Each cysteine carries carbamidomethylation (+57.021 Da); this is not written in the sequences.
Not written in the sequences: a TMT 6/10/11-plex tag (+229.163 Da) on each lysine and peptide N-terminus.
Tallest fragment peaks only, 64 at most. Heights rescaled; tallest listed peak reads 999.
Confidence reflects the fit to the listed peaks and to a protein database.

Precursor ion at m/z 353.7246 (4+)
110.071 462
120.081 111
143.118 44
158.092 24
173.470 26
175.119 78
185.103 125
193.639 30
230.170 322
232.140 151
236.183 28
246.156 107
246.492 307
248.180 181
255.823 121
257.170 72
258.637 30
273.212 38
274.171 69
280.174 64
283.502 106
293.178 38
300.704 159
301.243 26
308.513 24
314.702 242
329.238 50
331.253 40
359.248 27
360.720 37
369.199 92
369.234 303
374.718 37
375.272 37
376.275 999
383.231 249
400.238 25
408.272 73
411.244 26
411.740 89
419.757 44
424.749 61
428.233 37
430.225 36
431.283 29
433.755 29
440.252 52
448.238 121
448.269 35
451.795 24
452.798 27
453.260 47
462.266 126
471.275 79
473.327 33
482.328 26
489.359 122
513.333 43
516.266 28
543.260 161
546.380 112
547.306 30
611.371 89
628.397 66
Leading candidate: RLEHTGIK
Match confidence: 99%
Monoisotopic mass: 1410.8713 Da | Error: -1.4 ppm | Matched intensity: 49% | Bonds covered: 6 of 7 | From protein: Vacuolar protein sorting-associated protein 26-like protein (CTHT_0009750, G0S0E6) | Protein positions: 58-65 | Neutral mass: 1410.869 Da
Explained peaks: 376.28 (y1), 110.07 (immonium H), 230.17 (tag ion), 383.23 (b4^2+), 314.70 (b3^2+), 462.27 (b6^2+), 489.36 (y2), 255.82 (b4^3+), 546.38 (y3), 611.37 (b3-NH3), 628.40 (b3), 424.75 (b5-H2O^2+), 453.26 (b6-H2O^2+), 374.72 (b4-NH3^2+), 193.64 (b1^2+), 433.76 (b5^2+), 359.25 (y1-NH3), 482.33 (b2-NH3), 308.51 (b6^3+)

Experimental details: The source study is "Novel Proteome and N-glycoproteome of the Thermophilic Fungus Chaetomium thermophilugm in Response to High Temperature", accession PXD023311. The biological material was derived from Thermochaetoides thermophila. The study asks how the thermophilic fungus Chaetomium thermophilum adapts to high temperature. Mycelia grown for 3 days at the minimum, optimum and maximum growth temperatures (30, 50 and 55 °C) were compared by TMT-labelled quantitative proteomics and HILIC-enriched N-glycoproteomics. Conditions of this sample: strain: CGMCC 3.17990; material: mycelium; medium: CCM medium; time: 3 days growth; temperature: 30, 50 and 55 °C mixed in one TMT set; fraction: 17. The protein sample was treated with trypsin for digestion. Setup: Q Exactive Plus, HCD.